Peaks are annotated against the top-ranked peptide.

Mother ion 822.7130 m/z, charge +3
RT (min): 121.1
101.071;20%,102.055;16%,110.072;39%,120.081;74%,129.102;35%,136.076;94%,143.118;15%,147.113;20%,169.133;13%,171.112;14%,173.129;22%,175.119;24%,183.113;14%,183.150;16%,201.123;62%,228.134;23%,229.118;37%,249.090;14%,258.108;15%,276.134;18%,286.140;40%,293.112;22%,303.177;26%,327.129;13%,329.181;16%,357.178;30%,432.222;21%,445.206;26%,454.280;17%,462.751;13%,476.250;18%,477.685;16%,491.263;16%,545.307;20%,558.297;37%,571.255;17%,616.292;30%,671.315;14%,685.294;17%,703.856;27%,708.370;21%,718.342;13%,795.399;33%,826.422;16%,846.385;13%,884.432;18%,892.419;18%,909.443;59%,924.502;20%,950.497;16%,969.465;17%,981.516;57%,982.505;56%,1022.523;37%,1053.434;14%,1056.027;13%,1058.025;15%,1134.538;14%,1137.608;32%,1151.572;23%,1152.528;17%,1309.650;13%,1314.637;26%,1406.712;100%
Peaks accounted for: 175.119 is y(1)+, 303.177 is y(2)+, 432.222 is y(3)+, 545.307 is y(4)+, 708.370 is y(5)+, 795.399 is y(6)+, 909.443 is y(7)+, 1022.523 is y(8)+, 1151.572 is y(9)+, 1314.637 is y(10)+, 1053.434 is b(9)+, 892.419 is y(7)-NH3+, 1134.538 is y(9)-NH3+, 101.071 is imm(Q), 102.055 is imm(E), 136.076 is imm(Y)
Suggested sequence: YQDTNM(+15.99)QGVVYELNSYIEQR (high, 99%)
Calculated mass: 2465.1169 Da | Intensity explained: 28% | Backbone bonds with an ion: 11 of 19 | Precursor neutral mass: 2465.117 Da
Likely co-fragmented peptide: VEGAFPVTM(+15.99)LPGDGVGPELMHAVK (3+), giving 147.113 is y(1)+, 229.118 is b(2)+, 286.140 is b(3)+, 357.178 is b(4)+, 454.280 is y(4)+, 924.502 is y(8)+, 981.516 is y(9)+, 1137.608 is y(11)+, 1406.712 is y(14)+

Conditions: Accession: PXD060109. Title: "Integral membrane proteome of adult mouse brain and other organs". The biological source of the sample is Mus musculus. Experimental condition: genotype: wild type; material: forebrain; extract: integral membrane fraction (carbonate-extracted); time: adult. The digestion used trypsin.